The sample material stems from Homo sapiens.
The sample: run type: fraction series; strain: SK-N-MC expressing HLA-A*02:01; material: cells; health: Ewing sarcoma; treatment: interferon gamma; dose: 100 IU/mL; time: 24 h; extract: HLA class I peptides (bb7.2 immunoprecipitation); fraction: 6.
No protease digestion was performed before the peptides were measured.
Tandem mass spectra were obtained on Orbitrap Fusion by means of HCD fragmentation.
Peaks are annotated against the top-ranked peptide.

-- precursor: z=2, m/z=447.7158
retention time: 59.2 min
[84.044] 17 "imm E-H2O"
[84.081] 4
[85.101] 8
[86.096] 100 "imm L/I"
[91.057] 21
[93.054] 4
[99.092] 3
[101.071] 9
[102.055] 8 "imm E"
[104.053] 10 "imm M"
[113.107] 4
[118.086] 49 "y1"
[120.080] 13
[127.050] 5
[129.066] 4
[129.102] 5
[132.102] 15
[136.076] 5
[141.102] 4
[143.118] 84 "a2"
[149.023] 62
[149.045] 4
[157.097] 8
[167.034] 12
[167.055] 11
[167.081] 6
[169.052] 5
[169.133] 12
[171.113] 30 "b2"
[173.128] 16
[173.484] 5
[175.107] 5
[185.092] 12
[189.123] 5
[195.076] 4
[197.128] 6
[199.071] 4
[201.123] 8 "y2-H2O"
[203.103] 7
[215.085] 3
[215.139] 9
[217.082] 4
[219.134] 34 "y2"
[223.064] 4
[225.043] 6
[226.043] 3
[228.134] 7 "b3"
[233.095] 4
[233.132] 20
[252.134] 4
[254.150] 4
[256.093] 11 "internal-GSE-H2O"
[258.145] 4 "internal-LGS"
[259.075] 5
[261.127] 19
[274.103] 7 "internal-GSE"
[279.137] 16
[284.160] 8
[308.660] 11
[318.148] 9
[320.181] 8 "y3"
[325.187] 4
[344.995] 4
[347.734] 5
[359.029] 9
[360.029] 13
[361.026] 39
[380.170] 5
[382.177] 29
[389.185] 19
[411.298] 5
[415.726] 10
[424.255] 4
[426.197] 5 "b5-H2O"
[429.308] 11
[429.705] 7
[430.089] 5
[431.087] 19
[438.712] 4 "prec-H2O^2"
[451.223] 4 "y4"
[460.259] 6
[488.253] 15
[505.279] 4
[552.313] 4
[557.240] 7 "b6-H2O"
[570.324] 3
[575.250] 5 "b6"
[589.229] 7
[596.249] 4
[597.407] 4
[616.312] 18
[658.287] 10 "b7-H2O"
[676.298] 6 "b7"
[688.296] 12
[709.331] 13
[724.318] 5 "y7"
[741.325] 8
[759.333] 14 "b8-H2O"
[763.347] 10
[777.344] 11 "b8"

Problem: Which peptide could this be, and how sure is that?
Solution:
- GLGSEMTTV (prob. 99%)

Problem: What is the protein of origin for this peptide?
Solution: Sorbitol dehydrogenase (SORD, Q00796), residues 274 to 282.

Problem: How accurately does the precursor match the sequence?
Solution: The theoretical value, m/z 447.7155, yields a relative error of +0.7 ppm.

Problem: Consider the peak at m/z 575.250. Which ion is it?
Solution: m/z 575.250 corresponds to b6, i.e. the first 6 residues (GLGSEM), charge 1+.

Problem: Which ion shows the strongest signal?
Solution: The ion observed at m/z 86.096 is imm L/I. It represents the immonium ion of leucine or isoleucine.